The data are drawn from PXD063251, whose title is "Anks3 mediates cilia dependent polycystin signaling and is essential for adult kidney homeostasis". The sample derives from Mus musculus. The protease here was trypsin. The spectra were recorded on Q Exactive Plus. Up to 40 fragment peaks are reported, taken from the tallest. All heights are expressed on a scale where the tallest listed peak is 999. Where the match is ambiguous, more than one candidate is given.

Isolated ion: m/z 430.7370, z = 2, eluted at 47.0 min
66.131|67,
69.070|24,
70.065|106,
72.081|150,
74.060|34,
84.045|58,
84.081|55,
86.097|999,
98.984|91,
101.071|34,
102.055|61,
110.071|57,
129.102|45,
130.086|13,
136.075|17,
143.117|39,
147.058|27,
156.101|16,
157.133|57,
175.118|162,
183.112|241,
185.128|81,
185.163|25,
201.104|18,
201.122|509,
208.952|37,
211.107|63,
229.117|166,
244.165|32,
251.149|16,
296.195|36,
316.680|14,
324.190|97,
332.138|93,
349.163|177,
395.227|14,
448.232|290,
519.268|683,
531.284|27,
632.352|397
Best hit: EVIAVC(pam)R, probability 90%
PTMs: propionamide on C6 | Calculated mass: 859.4586 Da | Matched intensity: 79% | Bonds covered: 5 of 6 | Protein match: X-ray repair cross-complementing protein 6 (Xrcc6, A0A0R4J187) | Protein positions: 391-397 | Precursor neutral mass: 859.459 Da | Residues the ladder does not order: E1-V2
Fragment matches:
66.131|67 <none>,
69.070|24 <none>,
70.065|106 <none>,
72.081|150 <Imm-V>,
74.060|34 <none>,
84.045|58 <Imm-E-H2O>,
84.081|55 <none>,
86.097|999 <Imm-L/I>,
98.984|91 <none>,
101.071|34 <none>,
102.055|61 <a_1>,
110.071|57 <none>,
129.102|45 <none>,
130.086|13 <none>,
136.075|17 <none>,
143.117|39 <none>,
147.058|27 <none>,
156.101|16 <none>,
157.133|57 <IA-CO internal>,
175.118|162 <y_1>,
183.112|241 <none>,
185.128|81 <IA internal>,
185.163|25 <none>,
201.104|18 <none>,
201.122|509 <a_2>,
208.952|37 <none>,
211.107|63 <b_2-H2O>,
229.117|166 <b_2>,
244.165|32 <none>,
251.149|16 <none>,
296.195|36 <none>,
316.680|14 <y_5++>,
324.190|97 <b_3-H2O>,
332.138|93 <y_2-NH3>,
349.163|177 <y_2>,
395.227|14 <b_4-H2O>,
448.232|290 <y_3>,
519.268|683 <y_4>,
531.284|27 <none>,
632.352|397 <y_5>